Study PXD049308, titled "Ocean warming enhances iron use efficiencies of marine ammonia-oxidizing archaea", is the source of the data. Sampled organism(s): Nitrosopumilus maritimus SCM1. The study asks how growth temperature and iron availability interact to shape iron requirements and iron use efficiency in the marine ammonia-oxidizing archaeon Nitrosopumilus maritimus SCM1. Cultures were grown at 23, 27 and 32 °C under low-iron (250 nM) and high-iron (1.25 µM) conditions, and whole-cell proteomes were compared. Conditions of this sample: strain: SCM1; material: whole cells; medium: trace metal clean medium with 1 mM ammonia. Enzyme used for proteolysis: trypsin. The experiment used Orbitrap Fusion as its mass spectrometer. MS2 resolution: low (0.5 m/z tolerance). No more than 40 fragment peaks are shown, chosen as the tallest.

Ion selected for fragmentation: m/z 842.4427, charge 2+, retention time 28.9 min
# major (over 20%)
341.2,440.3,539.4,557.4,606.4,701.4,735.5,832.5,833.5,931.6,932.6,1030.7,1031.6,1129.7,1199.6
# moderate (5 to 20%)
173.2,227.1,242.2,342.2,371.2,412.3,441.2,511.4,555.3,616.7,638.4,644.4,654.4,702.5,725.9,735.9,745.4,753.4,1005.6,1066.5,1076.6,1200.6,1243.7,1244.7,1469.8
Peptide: DVPENVVVMGSPATIR
Estimated confidence: confident
Modifications: none | Calculated mass: 1682.8662 Da | Mass error: +2.8 ppm | Share of listed intensity explained: 60% | Backbone bonds with an ion: 9 of 15 | Source protein: Acetyltransferase (Nmar_0245, A9A313) | Taxon: Nitrosopumilus maritimus
Ions assigned: y5+ at 557.4; y6+ at 644.4; y7+ at 701.4; y8+ at 832.5; y9+ at 931.6; y10+ at 1030.7; y11+ at 1129.7; y12+ at 1243.7; y14+ at 1469.8; b5+ at 555.3; b6+ at 654.4; b7+ at 753.4; y3-H2O+ at 371.2; y5-H2O+ at 539.4; b7-H2O+ at 735.5; y7+ isotope at 702.5; y9+ isotope at 932.6; y10+ isotope at 1031.6; y12+ isotope at 1244.7